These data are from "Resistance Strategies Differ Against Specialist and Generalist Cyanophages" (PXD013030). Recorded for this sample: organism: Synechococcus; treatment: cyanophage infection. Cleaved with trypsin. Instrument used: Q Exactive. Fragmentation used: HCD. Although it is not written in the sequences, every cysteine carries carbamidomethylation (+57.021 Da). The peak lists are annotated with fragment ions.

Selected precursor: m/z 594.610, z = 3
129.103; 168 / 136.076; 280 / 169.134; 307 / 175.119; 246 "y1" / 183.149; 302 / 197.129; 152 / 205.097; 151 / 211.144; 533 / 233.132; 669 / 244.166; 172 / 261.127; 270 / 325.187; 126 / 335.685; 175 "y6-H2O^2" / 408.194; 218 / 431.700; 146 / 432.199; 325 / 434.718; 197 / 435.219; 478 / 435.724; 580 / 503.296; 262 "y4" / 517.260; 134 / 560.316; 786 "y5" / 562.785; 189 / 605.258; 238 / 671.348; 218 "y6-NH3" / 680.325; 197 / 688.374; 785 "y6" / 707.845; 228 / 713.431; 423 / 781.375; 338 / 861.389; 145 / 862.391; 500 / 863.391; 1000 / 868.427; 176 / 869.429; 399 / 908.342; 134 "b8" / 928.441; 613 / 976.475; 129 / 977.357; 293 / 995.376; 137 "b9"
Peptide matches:
  [Carbamyl]-FPSASDMESVQGSIQR: very low, 25%
Precursor neutral mass: 1780.808 Da